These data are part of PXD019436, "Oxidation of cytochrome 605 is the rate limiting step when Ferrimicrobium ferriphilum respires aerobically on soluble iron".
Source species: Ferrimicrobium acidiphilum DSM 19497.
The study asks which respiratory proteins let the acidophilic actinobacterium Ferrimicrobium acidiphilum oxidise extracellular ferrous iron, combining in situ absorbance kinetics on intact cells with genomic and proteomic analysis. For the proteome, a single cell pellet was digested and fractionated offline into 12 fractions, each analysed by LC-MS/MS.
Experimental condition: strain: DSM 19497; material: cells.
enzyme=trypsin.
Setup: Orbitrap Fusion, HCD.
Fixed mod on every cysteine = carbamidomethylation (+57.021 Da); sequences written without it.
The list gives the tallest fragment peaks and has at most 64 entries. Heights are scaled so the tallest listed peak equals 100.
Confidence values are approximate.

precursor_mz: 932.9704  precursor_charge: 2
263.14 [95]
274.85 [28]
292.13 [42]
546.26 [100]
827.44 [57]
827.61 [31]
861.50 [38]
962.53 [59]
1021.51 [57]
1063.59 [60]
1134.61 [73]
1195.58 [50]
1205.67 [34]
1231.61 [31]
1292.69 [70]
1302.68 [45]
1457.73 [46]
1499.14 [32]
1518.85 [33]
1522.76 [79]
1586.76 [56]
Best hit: DAGVTESAATTIDMLLTR (prob. 90%)
Theoretical neutral mass: 1863.9248 Da
Share of listed intensity explained: 37%
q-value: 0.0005
Protein's organism: Ferrimicrobium acidiphilum
Measured neutral mass: 1863.926 Da
Residues whose order the peaks leave open: D1-V4, T5-E6, I12-R18
Fragment assignments: 861.50 -> y7, 962.53 -> y8, 1063.59 -> y9, 1134.61 -> y10, 1205.67 -> y11, 1292.69 -> y12, 1522.76 -> y14